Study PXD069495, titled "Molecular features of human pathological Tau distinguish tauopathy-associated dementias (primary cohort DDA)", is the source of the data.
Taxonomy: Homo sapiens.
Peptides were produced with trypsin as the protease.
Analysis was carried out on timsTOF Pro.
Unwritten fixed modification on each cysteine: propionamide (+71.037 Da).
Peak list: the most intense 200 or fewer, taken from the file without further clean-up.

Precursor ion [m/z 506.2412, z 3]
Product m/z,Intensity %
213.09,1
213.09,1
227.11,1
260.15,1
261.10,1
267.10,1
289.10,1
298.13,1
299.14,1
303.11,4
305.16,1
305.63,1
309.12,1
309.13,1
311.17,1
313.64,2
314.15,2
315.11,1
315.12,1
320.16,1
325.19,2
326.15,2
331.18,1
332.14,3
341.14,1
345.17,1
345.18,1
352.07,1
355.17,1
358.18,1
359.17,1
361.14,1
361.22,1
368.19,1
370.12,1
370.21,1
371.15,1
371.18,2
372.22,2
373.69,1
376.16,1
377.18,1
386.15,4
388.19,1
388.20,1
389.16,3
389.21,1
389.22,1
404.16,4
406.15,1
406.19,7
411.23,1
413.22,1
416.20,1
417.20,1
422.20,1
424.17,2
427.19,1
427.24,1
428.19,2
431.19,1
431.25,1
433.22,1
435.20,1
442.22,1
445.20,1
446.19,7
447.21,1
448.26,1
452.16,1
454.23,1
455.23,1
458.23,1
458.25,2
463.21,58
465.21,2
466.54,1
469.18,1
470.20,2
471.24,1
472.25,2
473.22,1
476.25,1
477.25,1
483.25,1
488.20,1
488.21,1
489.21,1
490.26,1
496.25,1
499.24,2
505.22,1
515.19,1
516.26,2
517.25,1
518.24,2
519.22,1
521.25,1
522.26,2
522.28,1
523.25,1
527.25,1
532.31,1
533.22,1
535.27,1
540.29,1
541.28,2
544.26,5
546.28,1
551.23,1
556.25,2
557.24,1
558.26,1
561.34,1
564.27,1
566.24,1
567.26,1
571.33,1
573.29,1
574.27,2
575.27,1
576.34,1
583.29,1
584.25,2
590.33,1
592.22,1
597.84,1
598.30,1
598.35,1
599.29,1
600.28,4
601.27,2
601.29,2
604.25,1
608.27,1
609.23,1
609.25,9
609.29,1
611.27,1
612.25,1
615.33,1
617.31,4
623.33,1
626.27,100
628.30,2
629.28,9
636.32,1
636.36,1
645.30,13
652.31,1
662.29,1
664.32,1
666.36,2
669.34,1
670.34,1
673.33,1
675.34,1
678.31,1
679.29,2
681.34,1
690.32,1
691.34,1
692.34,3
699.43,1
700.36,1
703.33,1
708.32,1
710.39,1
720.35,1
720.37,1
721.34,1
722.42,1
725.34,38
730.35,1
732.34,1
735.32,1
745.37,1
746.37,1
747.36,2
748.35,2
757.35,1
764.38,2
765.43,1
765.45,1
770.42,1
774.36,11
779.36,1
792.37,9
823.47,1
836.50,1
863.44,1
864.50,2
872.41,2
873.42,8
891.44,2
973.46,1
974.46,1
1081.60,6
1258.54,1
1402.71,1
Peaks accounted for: none
Top hit: unknown
Observed mass: 1515.702 Da